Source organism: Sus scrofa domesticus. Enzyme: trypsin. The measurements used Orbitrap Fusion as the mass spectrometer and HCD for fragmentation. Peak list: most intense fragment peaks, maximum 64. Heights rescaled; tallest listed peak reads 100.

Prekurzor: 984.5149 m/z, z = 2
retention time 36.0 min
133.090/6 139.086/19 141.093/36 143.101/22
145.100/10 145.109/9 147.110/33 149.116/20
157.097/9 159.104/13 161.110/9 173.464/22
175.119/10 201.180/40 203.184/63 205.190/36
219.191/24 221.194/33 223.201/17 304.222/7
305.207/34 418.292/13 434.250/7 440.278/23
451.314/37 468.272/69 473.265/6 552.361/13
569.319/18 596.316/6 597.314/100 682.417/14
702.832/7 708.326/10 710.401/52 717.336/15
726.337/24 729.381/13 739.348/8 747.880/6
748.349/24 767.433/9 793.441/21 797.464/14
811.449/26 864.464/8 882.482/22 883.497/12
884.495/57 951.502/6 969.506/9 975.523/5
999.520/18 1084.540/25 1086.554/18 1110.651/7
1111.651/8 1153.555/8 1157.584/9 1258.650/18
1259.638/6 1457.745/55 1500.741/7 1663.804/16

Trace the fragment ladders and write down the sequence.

The precursor ion at m/z 984.5149 carries charge 2+, so its neutral mass is 1967.015 Da.

y series | from C-terminus | start H2O + H+ (19.018):
y1 451.314: +432.296 = K(+304.21)
y2 552.361: +101.047 = T
y(n) 797.464: +245.103 = a gap (could be M + N, in either order)
y(n) 884.495: +87.031 = S
y(n) 999.520: +115.025 = maybe D
y(n) 1086.554: +87.034 = S
y(n) 1157.584: +71.030 = A
y(n) 1258.650: +101.066 = T
Step from the last y ion to MH+: 709.37 = an unresolved gap

b series read N-terminus first; origin at a proton (1.007):
b1 468.272: +467.265 = Y with the terminal +304.21
b2 597.314: +129.042 = E
b3 710.401: +113.087 = L/I
b4 811.449: +101.048 = T
b5 882.482: +71.033 = A
b6 969.506: +87.024 = S
b7 1084.540: +115.034 = maybe D

That gives [iTRAQ8plex]-YELTAS{115.034}S{245.103}TK[iTRAQ8plex]; these steps do not settle the rest. L stands for leucine or isoleucine, which have the same mass.

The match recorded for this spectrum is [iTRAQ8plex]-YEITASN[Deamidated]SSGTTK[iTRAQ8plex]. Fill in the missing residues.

- N[Deamidated]: calculated 115.027, observed 115.034
- SGT: calculated 245.101, observed 245.103
The peptide's calculated mass is 1967.031 Da.

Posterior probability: 0.99
Annotation: b2 (597.314), b1 (468.272), y6 (884.495), b3 (710.401), y1 (451.314), b4 (811.449), b7 (1084.540), a1 (440.278), b5 (882.482), b4-H2O (793.441), y7 (999.520), a2 (569.319), y10 (1258.650), y8 (1086.554), y5 (797.464), y2 (552.361), b6 (969.506), y9 (1157.584), b8-H2O (1153.555), b5-H2O (864.464), y12 (1500.741), b6-H2O (951.502), p-H2O++ (975.523)